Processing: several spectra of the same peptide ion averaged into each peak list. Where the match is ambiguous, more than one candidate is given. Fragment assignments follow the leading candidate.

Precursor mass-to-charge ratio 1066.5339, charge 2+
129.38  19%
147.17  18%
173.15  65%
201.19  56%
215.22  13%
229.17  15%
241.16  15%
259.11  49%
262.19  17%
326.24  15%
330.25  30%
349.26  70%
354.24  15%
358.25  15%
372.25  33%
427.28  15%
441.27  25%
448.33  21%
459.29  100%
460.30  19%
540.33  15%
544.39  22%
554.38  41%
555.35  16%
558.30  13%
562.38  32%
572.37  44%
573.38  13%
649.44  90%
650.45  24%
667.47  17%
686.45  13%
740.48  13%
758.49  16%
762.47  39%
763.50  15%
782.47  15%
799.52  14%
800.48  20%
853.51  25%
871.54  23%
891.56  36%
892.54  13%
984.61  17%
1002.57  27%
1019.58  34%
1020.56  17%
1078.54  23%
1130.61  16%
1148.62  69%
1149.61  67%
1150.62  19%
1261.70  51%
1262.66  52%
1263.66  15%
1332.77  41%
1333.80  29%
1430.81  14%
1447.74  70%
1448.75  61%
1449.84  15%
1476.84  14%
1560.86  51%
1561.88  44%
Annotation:
| m/z | ion |
|---|---|
| 147.17 | y1 +K |
| 262.19 | y2 +D |
| 349.26 | y3 +S |
| 448.33 | y4 +V |
| 562.38 | y5 +N |
| 649.44 | y6 +S |
| 762.47 | y7 +I |
| 891.56 | y8 +E |
| 1019.58 | y9 +Q |
| 1148.62 | y10 +E |
| 1261.70 | y11 +L |
| 1332.77 | y12 +A |
| 1447.74 | y13 +D |
| 1560.86 | y14 +I |
| 201.19 | b2 +TV |
| 330.25 | b3 +E |
| 459.29 | b4 +E |
| 572.37 | b5 +I |
| 800.48 | b7 +ID |
| 871.54 | b8 +A |
| 984.61 | b9 +L |
| 1002.57 | y9-NH3 |
| 1130.61 | y10-H2O |
| 1430.81 | y13-NH3 |
| 441.27 | b4-H2O |
| 554.38 | b5-H2O |
| 667.47 | b6-H2O |
| 782.47 | b7-H2O |
| 853.51 | b8-H2O |
| 173.15 | a2 |
| 544.39 | a5 or y5-H2O |
| 460.30 | b4 isotope |
| 555.35 | b5-H2O isotope |
| 573.38 | b5 isotope |
| 650.45 | y6 isotope |
| 763.50 | y7 isotope |
| 892.54 | y8 isotope |
| 1020.56 | y9 isotope |
| 1333.80 | y12 isotope |
| 1448.75 | y13 isotope |
| 1561.88 | y14 isotope |
Likeliest peptide: TVEEIIDALEQEISNVSDK
Reliability: 0.99
Elemental formula: C90H150N22O37; Share of listed intensity explained: 75%; Bond coverage: 17 of 18; Order taken from the database: T1-V2

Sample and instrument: Species sampled: Zea mays. Which fragmentation method? HCD. MS2 resolution: low (0.5 m/z tolerance).